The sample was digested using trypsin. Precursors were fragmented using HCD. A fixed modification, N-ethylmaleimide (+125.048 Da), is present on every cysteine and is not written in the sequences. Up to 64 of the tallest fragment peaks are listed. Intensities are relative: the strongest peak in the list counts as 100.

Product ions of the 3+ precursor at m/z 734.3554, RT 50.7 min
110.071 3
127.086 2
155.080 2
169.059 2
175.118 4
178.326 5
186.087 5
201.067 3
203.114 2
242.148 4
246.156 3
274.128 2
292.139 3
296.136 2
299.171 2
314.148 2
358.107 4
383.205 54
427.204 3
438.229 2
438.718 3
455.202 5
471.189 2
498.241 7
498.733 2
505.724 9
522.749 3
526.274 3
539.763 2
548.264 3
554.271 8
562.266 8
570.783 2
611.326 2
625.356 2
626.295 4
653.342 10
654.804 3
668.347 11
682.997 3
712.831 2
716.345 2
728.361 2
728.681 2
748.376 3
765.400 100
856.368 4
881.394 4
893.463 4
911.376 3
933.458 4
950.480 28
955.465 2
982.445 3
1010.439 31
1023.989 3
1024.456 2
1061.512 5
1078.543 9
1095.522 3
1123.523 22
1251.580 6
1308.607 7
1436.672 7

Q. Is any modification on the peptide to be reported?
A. No, none.

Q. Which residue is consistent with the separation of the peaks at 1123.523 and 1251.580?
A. Observed difference: 128.057. Matching residue: glutamine (Q). Residue mass: 128.059.

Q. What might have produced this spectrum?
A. GPHYVVCELQGQPGIDHAR 99%

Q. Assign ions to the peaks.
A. 110.07 is imm H; 127.09 is a2; 155.08 is b2; 175.12 is y1; 186.09 is int. QG; 242.15 is int. LQ; 246.16 is y2; 274.13 is b3-H2O; 292.14 is b3; 299.17 is int. LQG; 314.15 is int. QGQ; 358.11 is int. CE; 383.21 is y7++; 438.23 is y8-H2O++; 438.72 is y8-NH3++; 455.20 is b4; 471.19 is int. CEL; 498.24 is y4; 505.72 is b8++; 526.27 is a5; 554.27 is b5; 562.27 is b9++; 611.33 is y5; 626.30 is b10++; 653.34 is b6; 654.80 is b11++; 668.35 is y6; 683.00 is y17+++; 728.36 is parent-H2O+++; 728.68 is parent-NH3+++; 748.38 is y7-NH3; 765.40 is y7; 881.39 is b7; 893.46 is y8; 933.46 is y9-NH3; 950.48 is y9; 955.47 is y16++; 982.45 is a8; 1010.44 is b8; 1023.99 is y17++; 1061.51 is y10-NH3; 1078.54 is y10; 1095.52 is a9; 1123.52 is b9; 1251.58 is b10; 1308.61 is b11; 1436.67 is b12